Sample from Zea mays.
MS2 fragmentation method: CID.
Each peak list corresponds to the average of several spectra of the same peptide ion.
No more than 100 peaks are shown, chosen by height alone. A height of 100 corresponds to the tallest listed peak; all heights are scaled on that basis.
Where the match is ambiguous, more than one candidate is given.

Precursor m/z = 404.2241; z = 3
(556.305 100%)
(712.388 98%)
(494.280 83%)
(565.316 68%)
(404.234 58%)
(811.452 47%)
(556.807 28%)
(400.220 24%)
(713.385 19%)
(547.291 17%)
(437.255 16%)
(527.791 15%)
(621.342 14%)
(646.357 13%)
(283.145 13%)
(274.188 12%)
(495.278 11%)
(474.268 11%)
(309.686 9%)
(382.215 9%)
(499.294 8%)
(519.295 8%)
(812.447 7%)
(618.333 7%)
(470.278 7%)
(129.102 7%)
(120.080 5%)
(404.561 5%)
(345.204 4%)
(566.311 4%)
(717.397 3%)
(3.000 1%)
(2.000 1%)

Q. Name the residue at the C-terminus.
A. R = arginine.

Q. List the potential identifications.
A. VGDKVFAGYVR [99%]

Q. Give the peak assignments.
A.
ion	m/z
y10++	556.31
y6+	712.39
y4+	494.28
y5+	565.32
precursor+++	404.23
y7+	811.45
y10++ isotope	556.81
b4+	400.22
y6+ isotope	713.39
y10-H2O++	547.29
y3+	437.26
y9++	527.79
b6+	646.36
y2+	274.19
y4+ isotope	495.28
b4-H2O+	382.22
b5+	499.29
y7+ isotope	812.45
y8++	470.28
a2+	129.10
Imm-F	120.08
precursor+++ isotope	404.56
y5+ isotope	566.31
b7+	717.40

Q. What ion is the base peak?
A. Assignment for m/z 556.305: y10++, i.e. the last 10 residues (GDKVFAGYVR), charge 2+.

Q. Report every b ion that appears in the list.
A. b4, b5, b6 and b7.

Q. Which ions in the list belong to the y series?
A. y2, y3, y4, y5, y6, y7, y8, y9 and y10.

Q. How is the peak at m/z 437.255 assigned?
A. The peak at m/z 437.255 is y3+: the last 3 residues (YVR), charge 1+.